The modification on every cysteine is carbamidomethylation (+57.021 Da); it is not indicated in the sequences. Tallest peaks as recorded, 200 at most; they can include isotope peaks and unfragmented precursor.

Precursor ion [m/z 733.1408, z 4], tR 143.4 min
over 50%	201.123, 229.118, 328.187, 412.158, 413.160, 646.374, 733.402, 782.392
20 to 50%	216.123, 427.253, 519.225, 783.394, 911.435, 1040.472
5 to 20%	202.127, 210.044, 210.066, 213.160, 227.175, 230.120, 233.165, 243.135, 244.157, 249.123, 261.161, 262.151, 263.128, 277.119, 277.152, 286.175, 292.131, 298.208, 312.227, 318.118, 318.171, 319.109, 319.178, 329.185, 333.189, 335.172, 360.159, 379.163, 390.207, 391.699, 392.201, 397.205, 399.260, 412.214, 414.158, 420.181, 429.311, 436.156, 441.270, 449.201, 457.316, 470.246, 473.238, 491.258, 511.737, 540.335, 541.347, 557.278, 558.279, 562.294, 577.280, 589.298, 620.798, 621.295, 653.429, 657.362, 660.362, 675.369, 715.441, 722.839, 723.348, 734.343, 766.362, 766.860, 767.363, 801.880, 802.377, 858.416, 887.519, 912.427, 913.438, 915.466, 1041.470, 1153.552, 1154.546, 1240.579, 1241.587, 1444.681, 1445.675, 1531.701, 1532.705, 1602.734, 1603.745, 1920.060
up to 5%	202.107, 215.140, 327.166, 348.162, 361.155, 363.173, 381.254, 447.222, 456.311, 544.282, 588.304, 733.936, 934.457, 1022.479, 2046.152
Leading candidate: DLVVLLFETALLASGFSLEEPQSHASR (99%)
PTMs: none; Formula: C132H209N33O42; Error: +3.7 ppm; Cleavages seen: 18 of 26; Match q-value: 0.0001; Neutral mass: 2928.534 Da
What each peak is: 262.15 y(2) +SR, 333.19 y(3) +A, 470.25 y(4) +H, 557.28 y(5) +S, 782.39 y(7) +PQ, 391.70 y(7)²⁺, 911.44 y(8) +E, 1040.47 y(9) +E, 1153.55 y(10) +L, 577.28 y(10)²⁺, 1240.58 y(11) +S, 620.80 y(11)²⁺, 1444.68 y(13) +GF, 722.84 y(13)²⁺, 1531.70 y(14) +S, 766.36 y(14)²⁺, 1602.73 y(15) +A, 801.88 y(15)²⁺, 858.42 y(16)²⁺ +L, 229.12 b(2) +DL, 328.19 b(3) +V, 427.25 b(4) +V, 540.34 b(5) +L, 653.43 b(6) +L, 447.22 y(8)-H2O²⁺, 1022.48 y(9)-H2O, 511.74 y(9)-H2O²⁺, 201.12 a(2), 399.26 a(4), 213.16 int(LV), 215.14 int(LE-CO), 227.18 int(LL), 233.17 int(LF-CO), 243.14 int(LE), 249.12 int(FE-CO), 261.16 int(LF), 277.12 int(FE), 286.18 int(TAL), 312.23 int(LVV), 379.16 int(SGFS), 449.20 int(FETA), 202.13 a(2) 13C, 230.12 b(2) 13C, 392.20 y(7)²⁺ 13C, 558.28 y(5) 13C, 621.30 y(11)²⁺ 13C, 766.86 y(14)²⁺ 13C, 767.36 y(14)²⁺ 13C2, 783.39 y(7) 13C, 802.38 y(15)²⁺ 13C, 1041.47 y(9) 13C, 1154.55 y(10) 13C, 1241.59 y(11) 13C, 1445.68 y(13) 13C, 1532.71 y(14) 13C, 1603.75 y(15) 13C

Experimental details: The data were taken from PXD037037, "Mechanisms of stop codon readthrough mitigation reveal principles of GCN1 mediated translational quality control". Species listed for the study: Caenorhabditis elegans and Homo sapiens. Cleavage enzyme: trypsin. Instrument: Q Exactive HF; fragmentation: HCD.